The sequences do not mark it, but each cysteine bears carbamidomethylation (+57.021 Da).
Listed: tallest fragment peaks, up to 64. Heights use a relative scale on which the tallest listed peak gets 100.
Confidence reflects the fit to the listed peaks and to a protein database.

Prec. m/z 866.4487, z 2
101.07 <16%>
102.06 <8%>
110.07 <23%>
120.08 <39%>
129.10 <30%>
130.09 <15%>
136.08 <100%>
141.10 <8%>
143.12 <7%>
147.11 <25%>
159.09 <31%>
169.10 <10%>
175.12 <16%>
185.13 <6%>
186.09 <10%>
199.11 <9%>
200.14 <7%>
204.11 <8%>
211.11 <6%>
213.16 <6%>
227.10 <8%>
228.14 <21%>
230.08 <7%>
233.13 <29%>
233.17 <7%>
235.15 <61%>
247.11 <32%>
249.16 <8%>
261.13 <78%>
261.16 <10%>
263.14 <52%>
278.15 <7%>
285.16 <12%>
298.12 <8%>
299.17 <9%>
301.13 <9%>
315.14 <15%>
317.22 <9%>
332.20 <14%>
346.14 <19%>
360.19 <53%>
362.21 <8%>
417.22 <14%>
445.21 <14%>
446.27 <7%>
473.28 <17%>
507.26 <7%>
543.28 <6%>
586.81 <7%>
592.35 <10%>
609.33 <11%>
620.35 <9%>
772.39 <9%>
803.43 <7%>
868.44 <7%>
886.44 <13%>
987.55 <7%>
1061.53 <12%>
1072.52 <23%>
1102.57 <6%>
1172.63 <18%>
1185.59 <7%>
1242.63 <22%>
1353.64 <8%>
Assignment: YVVQGIWNYYEGLK [0.99]
PTMs: none
Chemical formula: C84H118N18O22
Precursor mass error: +9.3 ppm
Cleavages seen: 11 of 13
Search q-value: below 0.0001
Protein match: Mannan endo-1,6-alpha-mannosidase DFG5 (DFG5, Q5ACZ2)
Residues: 38-51
Taxon: Candida albicans
Measured neutral mass: 1730.883 Da
Peak assignments:
101.07 <16%> [Imm-Q]
102.06 <8%> [Imm-E]
110.07 <23%> [?]
120.08 <39%> [?]
129.10 <30%> [y1-H2O]
130.09 <15%> [y1-NH3]
136.08 <100%> [Imm-Y]
141.10 <8%> [?]
143.12 <7%> [?]
147.11 <25%> [y1]
159.09 <31%> [Imm-W]
169.10 <10%> [?]
175.12 <16%> [?]
185.13 <6%> [?]
186.09 <10%> [?]
199.11 <9%> [?]
200.14 <7%> [?]
204.11 <8%> [?]
211.11 <6%> [?]
213.16 <6%> [?]
227.10 <8%> [?]
228.14 <21%> [?]
230.08 <7%> [?]
233.13 <29%> [?]
233.17 <7%> [?]
235.15 <61%> [a2]
247.11 <32%> [?]
249.16 <8%> [?]
261.13 <78%> [?]
261.16 <10%> [?]
263.14 <52%> [b2]
278.15 <7%> [?]
285.16 <12%> [int. VQG]
298.12 <8%> [?]
299.17 <9%> [int. QGI]
301.13 <9%> [?]
315.14 <15%> [?]
317.22 <9%> [y3]
332.20 <14%> [?]
346.14 <19%> [?]
360.19 <53%> [?]
362.21 <8%> [b3]
417.22 <14%> [?]
445.21 <14%> [?]
446.27 <7%> [y4]
473.28 <17%> [?]
507.26 <7%> [?]
543.28 <6%> [?]
586.81 <7%> [?]
592.35 <10%> [?]
609.33 <11%> [y5]
620.35 <9%> [?]
772.39 <9%> [y6]
803.43 <7%> [?]
868.44 <7%> [?]
886.44 <13%> [y7]
987.55 <7%> [?]
1061.53 <12%> [?]
1072.52 <23%> [y8]
1102.57 <6%> [?]
1172.63 <18%> [?]
1185.59 <7%> [y9]
1242.63 <22%> [y10]
1353.64 <8%> [?]

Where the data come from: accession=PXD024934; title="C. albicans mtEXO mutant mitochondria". Derived from Candida albicans. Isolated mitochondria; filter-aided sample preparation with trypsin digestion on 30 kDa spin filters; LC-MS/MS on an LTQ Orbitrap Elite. Experimental condition: material: isolated mitochondria; extract: FASP trypsin digest. Proteins were subjected to digestion with trypsin. The instrument in this experiment was LTQ Orbitrap Elite; ions were fragmented by HCD.